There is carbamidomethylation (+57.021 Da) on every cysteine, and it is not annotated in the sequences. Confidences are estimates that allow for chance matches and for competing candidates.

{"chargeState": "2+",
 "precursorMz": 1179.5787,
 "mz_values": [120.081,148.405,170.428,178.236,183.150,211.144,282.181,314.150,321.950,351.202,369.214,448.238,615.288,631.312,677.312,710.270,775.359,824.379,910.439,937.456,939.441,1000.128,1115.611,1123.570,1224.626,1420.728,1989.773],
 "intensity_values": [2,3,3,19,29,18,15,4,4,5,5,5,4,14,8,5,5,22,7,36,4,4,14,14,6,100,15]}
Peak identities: 448.238 y4; 677.312 y6; 824.379 y7; 937.456 y8; 1123.570 y10; 1224.626 y11; 1420.728 y13; 211.144 b2; 282.181 b3; 369.214 b4; 631.312 b6; 775.359 b8; 351.202 b4-H2O; 183.150 a2; 120.081 imm(F)
Match: PIASFDSGYPVTSVLFNDTAEK
Estimated confidence: very strong, 99%
Modified residues: none; Formula: C107H160N24O36; Error: +0.1 ppm; Intensity explained: 77%; Cleavages seen: 12 of 21; Cleavage: one end was not made by the enzyme

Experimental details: The study covers Spodoptera frugiperda and Trichoplusia ni. The sample: strain: High Five; material: cells; extract: tryptic peptides, high pH reversed-phase prefractionated; method: MaxQuant Andromeda peak list, HCD FTMS. Proteins were proteolysed with trypsin. These are deconvoluted peaks, so an ion of higher charge, the precursor included, can appear at its 1+ m/z.